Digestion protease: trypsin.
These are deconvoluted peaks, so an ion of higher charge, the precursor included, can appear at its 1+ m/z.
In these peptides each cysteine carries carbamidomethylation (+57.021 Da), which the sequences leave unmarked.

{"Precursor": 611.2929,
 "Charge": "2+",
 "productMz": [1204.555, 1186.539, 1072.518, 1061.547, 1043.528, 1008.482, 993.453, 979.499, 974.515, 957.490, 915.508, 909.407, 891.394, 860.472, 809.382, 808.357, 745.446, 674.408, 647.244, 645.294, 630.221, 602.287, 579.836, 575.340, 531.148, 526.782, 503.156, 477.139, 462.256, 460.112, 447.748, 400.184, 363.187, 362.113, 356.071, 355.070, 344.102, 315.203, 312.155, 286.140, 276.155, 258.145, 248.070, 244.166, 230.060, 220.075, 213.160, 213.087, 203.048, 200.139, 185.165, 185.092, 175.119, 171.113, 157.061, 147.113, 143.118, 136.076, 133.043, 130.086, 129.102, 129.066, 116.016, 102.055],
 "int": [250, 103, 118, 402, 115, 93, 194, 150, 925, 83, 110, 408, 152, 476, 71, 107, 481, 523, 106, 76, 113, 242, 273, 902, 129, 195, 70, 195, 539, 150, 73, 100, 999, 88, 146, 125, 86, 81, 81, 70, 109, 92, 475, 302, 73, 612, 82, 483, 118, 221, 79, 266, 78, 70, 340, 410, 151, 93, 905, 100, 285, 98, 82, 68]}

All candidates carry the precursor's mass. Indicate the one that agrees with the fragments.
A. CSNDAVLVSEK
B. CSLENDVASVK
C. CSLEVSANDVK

Answer: A (CSNDAVLVSEK). Matched b and y fragment ions: 14 for A, 4 for B and 4 for C.

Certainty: 99%
What each peak is: {"147.113": "y1", "276.155": "y2", "363.187": "y3", "462.256": "y4", "575.340": "y5", "674.408": "y6", "745.446": "y7", "860.472": "y8", "974.515": "y9", "1061.547": "y10", "248.070": "b2", "362.113": "b3", "477.139": "b4", "647.244": "b6", "129.102": "y1-H2O", "130.086": "y1-NH3", "258.145": "y2-H2O", "957.490": "y9-NH3", "1043.528": "y10-H2O", "230.060": "b2-H2O", "344.102": "b3-H2O", "460.112": "b4-NH3", "531.148": "b5-NH3", "630.221": "b6-NH3", "133.043": "a1", "220.075": "a2", "602.287": "prec-H2O 2+", "143.118": "AV-CO internal", "171.113": "AV internal", "185.165": "VL-CO internal", "213.160": "VL internal", "286.140": "DAV internal", "400.184": "NDAV internal", "102.055": "imm. E"}